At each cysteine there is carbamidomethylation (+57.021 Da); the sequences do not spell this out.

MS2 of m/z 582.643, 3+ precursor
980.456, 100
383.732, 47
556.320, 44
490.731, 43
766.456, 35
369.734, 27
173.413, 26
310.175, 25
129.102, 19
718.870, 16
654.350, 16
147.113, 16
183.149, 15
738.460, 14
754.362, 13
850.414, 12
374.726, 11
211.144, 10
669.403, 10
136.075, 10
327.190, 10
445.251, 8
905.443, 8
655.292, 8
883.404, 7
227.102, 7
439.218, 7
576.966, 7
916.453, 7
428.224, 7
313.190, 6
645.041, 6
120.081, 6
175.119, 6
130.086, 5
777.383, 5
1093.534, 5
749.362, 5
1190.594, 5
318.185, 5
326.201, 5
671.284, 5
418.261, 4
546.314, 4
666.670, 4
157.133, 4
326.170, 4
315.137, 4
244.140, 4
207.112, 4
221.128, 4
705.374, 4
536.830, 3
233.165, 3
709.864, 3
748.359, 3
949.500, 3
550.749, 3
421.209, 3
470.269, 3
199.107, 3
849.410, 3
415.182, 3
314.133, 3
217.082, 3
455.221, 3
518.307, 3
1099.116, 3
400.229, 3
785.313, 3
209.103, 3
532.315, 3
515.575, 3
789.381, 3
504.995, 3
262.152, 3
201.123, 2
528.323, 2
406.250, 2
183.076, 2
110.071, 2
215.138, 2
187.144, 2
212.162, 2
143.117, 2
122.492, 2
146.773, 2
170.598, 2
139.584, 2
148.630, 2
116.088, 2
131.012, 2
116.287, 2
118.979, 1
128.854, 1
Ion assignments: 147.113: y1, 310.175: y2, 439.218: y3, 655.292: y5, 754.362: y6, 883.404: y7, 980.456: y8, 490.731: y8++, 1093.534: y9, 1190.594: y10, 244.140: b2, 428.224: b4, 556.320: b5, 327.190: b6++, 766.456: b7, 383.732: b7++, 546.314: b10++, 654.350: b12++, 718.870: b13++, 129.102: y1-H2O, 130.086: y1-NH3, 421.209: y3-H2O, 318.185: b6-H2O++, 374.726: b7-H2O++, 709.864: b13-H2O++, 400.229: a4, 528.323: a5, 738.460: a7, 576.966: prec-NH3+++, 183.149: int. PL-CO, 199.107: int. PE-CO, 201.123: int. VT, 211.144: int. PL, 217.082: int. TD, 227.102: int. PE, 326.170: int. PEV, 671.284: int. PEVTDE, 136.075: immonium Y
Best match: RSPSKPLPEVTDEYK - 99%
Modifications: none; Elemental formula: C77H124N20O26; Calculated monoisotopic mass: 1744.8996 Da; Intensity explained: 68%; Cleavages seen: 11 of 14; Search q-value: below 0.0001; Source protein: Lupus La protein (SSB, P05455); Organism: Homo sapiens; Measured neutral mass: 1744.907 Da; Order not fixed by the main ion series: R1-S2, P3-S4, T11-D12

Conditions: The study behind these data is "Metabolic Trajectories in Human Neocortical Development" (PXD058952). This one is from Homo sapiens. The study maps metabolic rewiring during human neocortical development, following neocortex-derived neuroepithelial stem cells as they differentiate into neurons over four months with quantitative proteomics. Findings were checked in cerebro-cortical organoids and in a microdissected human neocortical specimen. enzyme=trypsin. Spectra were recorded on Orbitrap Fusion using HCD fragmentation.